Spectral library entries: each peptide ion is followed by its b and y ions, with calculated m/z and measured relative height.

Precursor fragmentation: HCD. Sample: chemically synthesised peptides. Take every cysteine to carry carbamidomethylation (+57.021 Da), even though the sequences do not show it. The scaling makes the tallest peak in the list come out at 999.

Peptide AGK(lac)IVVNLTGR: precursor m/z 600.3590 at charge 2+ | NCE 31
129.07: 31 <b2>
232.14: 46 <y2>
329.18: 999 <b3>
333.19: 45 <y3>
442.27: 172 <b4>
446.27: 45 <y4>
536.33: 12 <y9^2+>
541.33: 54 <b5>
560.32: 263 <y5>
640.40: 32 <b6>
659.38: 356 <y6>
758.45: 712 <y7>
871.54: 385 <y8>
1071.65: 2 <y9>
1128.67: 2 <y10>

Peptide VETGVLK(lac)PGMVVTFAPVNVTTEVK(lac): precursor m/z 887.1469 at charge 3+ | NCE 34
110.07: 37 <y1^2+>
219.13: 7 <y1>
229.12: 139 <b2>
330.17: 32 <b3>
387.19: 98 <b4>
400.23: 9 <b7^2+>
447.24: 49 <y3>
477.27: 26 <b9^2+>
486.26: 103 <b5>
529.79: 157 <y9^2+>
542.79: 24 <b10^2+>
548.29: 95 <y4>
565.31: 44 <y10^2+>
592.32: 16 <b11^2+>
599.34: 110 <b6>
641.86: 13 <b12^2+>
649.34: 215 <y5>
748.41: 83 <y6>
799.46: 339 <b7>
862.45: 183 <y7>
953.53: 72 <b9>
956.52: 22 <b18^2+>
961.52: 88 <y8>
1058.57: 999 <y9>
1084.57: 123 <b10>
1129.61: 284 <y10>
1165.64: 15 <y21^2+>
1183.64: 99 <b11>
1276.68: 157 <y11>
1377.73: 174 <y12>
1476.79: 57 <y13>
1575.86: 10 <y14>

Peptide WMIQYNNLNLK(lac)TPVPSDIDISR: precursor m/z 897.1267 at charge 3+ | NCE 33
175.12: 393 <y1>
262.15: 20 <y2>
302.18: 283 <y5^2+>
318.13: 214 <b2>
375.24: 186 <y3>
431.21: 52 <b3>
451.73: 176 <y8^2+>
490.26: 56 <y4>
501.27: 27 <y9^2+>
559.27: 42 <b4>
600.32: 46 <y11^2+>
603.35: 204 <y5>
718.37: 68 <y6>
722.33: 33 <b5>
805.41: 94 <y7>
902.46: 947 <y8>
950.42: 51 <b7>
1001.53: 35 <y9>
1063.50: 33 <b8>
1098.58: 999 <y10>
1199.63: 301 <y11>
1290.63: 117 <b10>
1399.74: 65 <y12>

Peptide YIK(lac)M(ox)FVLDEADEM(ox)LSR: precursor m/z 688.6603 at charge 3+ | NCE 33
175.12: 629 <y1>
262.15: 414 <y2>
277.15: 98 <b2>
312.66: 214 <b4^2+>
375.24: 321 <y3>
386.19: 44 <b5^2+>
419.19: 69 <y7^2+>
435.73: 112 <b6^2+>
477.27: 678 <b3>
522.27: 280 <y4>
624.31: 818 <b4>
651.31: 580 <y5>
766.34: 935 <y6>
771.37: 999 <b5>
837.38: 708 <y7>
870.44: 577 <b6>
966.42: 386 <y8>
983.53: 53 <b7>
1081.45: 679 <y9>
1098.55: 88 <b8>
1194.53: 410 <y10>

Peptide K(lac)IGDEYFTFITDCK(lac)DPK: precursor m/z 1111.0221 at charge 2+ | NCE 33
147.11: 150 <y1>
244.17: 999 <y2>
314.21: 304 <b2>
359.19: 95 <y3>
371.23: 162 <b3>
486.26: 236 <b4>
559.31: 95 <y4>
615.30: 93 <b5>
778.36: 34 <b6>
1026.48: 45 <b8>
1037.97: 36 <b16^2+>

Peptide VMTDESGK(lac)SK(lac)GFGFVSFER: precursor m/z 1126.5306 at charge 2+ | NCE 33
175.12: 999 <y1>
231.12: 221 <b2>
304.16: 176 <y2>
332.16: 54 <b3>
451.23: 215 <y3>
538.26: 752 <y4>
576.23: 67 <b5>
637.33: 288 <y5>
784.40: 137 <y6>
841.42: 458 <y7>
988.49: 219 <y8>
1045.51: 937 <y9>
1245.63: 397 <y10>
1332.66: 667 <y11>
1532.77: 150 <y12>
1589.80: 160 <y13>
1676.83: 132 <y14>

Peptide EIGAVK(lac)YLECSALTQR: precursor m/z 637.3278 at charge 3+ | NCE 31
175.12: 780 <y1>
243.13: 482 <b2>
259.16: 5 <y4^2+>
300.16: 525 <b3>
303.18: 205 <y2>
335.69: 87 <b6^2+>
371.19: 279 <b4>
404.23: 764 <y3>
473.77: 42 <b8^2+>
517.31: 968 <y4>
588.35: 694 <y5>
620.80: 108 <y10^2+>
670.38: 337 <b6>
675.38: 999 <y6>
720.86: 6 <y11^2+>
805.91: 40 <y13^2+>
833.44: 319 <b7>
834.42: 16 <y14^2+>
868.43: 5 <b15^2+>
890.97: 89 <y15^2+>
946.52: 250 <b8>
1075.57: 62 <b9>

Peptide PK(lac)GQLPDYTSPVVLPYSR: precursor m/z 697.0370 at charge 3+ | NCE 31
175.12: 816 <y1>
213.11: 29 <y3^2+>
261.64: 92 <y4^2+>
298.18: 773 <b2>
298.67: 39 <b5^2+>
355.20: 323 <b3>
417.25: 12 <y7^2+>
425.21: 111 <y3>
465.77: 170 <y8^2+>
483.26: 545 <b4>
509.29: 26 <y9^2+>
522.27: 999 <y4>
536.77: 144 <b9^2+>
596.34: 780 <b5>
635.35: 754 <y5>
678.35: 433 <b12^2+>
734.42: 885 <y6>
784.42: 150 <b14^2+>
808.42: 648 <b7>
833.49: 141 <y7>
914.48: 242 <b16^2+>
930.54: 746 <y8>
971.48: 294 <b8>
1017.57: 390 <y9>
1072.53: 97 <b9>
1118.62: 51 <y10>
1159.56: 22 <b10>

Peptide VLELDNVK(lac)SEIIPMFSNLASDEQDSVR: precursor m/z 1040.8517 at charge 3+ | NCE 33
175.12: 343 <y1>
213.16: 211 <b2>
274.19: 49 <y2>
342.20: 138 <b3>
361.22: 344 <y3>
455.29: 44 <b4>
476.25: 101 <y4>
492.27: 20 <b8^2+>
570.31: 31 <b5>
604.30: 128 <y5>
684.36: 152 <b6>
733.35: 400 <y6>
734.34: 171 <y13^2+>
783.42: 263 <b7>
848.37: 275 <y7>
848.39: 275 <y15^2+>
935.41: 660 <y8>
983.54: 138 <b8>
1006.44: 999 <y9>
1070.57: 67 <b9>
1119.53: 244 <y10>
1199.62: 98 <b10>
1233.57: 169 <y11>
1312.70: 80 <b11>
1320.60: 367 <y12>
1467.67: 157 <y13>
1598.71: 39 <y14>
1695.76: 349 <y15>

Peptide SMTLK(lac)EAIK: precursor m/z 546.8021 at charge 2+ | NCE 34
147.11: 244 <y1>
219.08: 262 <b2>
260.20: 110 <y2>
320.13: 121 <b3>
330.70: 6 <y5^2+>
331.23: 159 <y3>
387.24: 47 <y6^2+>
433.21: 8 <b4>
437.77: 31 <y7^2+>
460.28: 231 <y4>
503.29: 7 <y8^2+>
633.33: 6 <b5>
660.39: 656 <y5>
773.48: 410 <y6>
874.52: 999 <y7>
1005.56: 10 <y8>